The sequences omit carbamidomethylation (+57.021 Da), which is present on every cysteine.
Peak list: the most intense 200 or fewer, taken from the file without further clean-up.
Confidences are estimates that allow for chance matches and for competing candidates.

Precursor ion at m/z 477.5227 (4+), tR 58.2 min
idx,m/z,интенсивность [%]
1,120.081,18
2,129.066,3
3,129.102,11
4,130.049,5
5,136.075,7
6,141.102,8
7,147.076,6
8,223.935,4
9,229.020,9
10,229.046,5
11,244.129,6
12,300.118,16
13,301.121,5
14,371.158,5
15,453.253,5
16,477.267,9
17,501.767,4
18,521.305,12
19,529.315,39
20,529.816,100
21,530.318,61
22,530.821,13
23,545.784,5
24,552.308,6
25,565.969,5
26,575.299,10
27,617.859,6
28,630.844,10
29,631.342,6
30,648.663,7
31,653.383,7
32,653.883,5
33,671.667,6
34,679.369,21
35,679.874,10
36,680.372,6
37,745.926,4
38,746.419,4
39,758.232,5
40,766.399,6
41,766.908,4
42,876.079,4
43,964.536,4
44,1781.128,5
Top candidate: KKGNTALHIASLAGQAEVV
Assignment confidence: 90%
Runners-up: -
Modified residues: none
Molecular formula: C83H143N25O26
Theoretical neutral mass: 1906.0636 Da
Precursor error: -1.0 ppm
Bonds covered: 6 of 18
Neutral mass: 1906.062 Da
Marked peaks: [(129.102, "b2++"), (521.305, "b16+++"), (529.315, "b5"), (617.859, "b12++"), (653.383, "b13++"), (653.883, "b13++ M+1"), (745.926, "b15++")]

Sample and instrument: Derived from Homo sapiens. Protein cleavage by Lys-N. Which instrument and fragmentation? Orbitrap Eclipse and HCD.